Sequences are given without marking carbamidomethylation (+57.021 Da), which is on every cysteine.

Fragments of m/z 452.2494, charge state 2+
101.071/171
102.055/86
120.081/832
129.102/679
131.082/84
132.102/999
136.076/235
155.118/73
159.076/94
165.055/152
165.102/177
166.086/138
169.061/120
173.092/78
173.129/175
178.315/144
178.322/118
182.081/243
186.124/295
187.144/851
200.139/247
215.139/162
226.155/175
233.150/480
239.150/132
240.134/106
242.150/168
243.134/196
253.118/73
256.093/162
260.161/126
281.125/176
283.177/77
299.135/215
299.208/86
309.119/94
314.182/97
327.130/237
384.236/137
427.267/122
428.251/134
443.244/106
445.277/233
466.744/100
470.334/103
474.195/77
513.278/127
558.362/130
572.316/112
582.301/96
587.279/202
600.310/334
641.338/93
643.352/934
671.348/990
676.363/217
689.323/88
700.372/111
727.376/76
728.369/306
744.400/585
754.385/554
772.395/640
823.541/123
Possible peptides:
1) NLRESATI: 0.99
Modifications: none
Formula: C37H66N12O14
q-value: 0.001
Peptide ends: one end was not made by the enzyme
Order not shown by the fragments: N1-L2
What each peak is: 102.06: E immonium | 132.10: y1 | 200.14: a2 | 215.14: y2-H2O | 233.15: y2 | 384.24: b3 | 443.24: parent-H2O++ | 513.28: b4 | 572.32: a5 | 582.30: b5-H2O | 600.31: b5 | 643.35: a6 | 671.35: b6 | 676.36: y6 | 744.40: a7 | 754.39: b7-H2O | 772.40: b7

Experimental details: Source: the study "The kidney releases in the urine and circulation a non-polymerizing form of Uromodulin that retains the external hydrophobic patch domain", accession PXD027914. The sample analysed here came from Homo sapiens. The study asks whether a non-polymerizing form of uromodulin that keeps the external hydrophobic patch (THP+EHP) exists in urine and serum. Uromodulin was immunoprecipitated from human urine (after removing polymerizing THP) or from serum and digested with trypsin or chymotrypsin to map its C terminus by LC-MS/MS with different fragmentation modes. Sample details: method: Orbitrap Fusion Lumos, chymotrypsin digest, EThcD. The peptides come from proteins digested with chymotrypsin. Fragmentation = HCD.